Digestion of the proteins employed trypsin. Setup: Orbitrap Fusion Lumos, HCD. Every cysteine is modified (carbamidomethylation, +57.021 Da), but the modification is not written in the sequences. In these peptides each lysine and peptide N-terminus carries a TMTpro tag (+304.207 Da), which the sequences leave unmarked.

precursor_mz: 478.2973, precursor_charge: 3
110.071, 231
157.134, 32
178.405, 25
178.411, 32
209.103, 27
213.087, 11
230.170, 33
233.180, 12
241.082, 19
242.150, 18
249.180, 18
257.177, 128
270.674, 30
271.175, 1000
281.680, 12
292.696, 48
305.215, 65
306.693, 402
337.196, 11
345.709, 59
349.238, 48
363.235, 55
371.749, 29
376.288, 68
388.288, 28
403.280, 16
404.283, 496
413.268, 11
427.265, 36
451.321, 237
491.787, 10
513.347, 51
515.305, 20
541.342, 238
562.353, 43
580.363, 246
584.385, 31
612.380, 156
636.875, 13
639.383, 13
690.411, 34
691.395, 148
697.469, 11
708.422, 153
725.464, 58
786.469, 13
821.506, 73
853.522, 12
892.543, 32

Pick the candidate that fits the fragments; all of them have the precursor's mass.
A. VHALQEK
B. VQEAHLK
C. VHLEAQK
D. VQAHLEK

Best fit: A
Matched b and y ions by option: 16 for A, 4 for B, 7 for C and 7 for D.

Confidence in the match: 99%
Ions assigned:
immonium H: 110.07
int(HA): 209.10
int(LQ): 242.15
b2++: 271.18
y2-H2O++: 281.68
intact tag: 305.22
b3++: 306.69
y3-H2O++: 345.71
b4++: 363.24
a1: 376.29
b1: 404.28
b5++: 427.27
y1: 451.32
b6++: 491.79
a2: 513.35
y6++: 515.31
b2: 541.34
y2-H2O: 562.35
y2: 580.36
a3: 584.39
b3: 612.38
y3-H2O: 690.41
y3-NH3: 691.40
a4: 697.47
y3: 708.42
b4: 725.46
y4: 821.51
b5: 853.52
y5: 892.54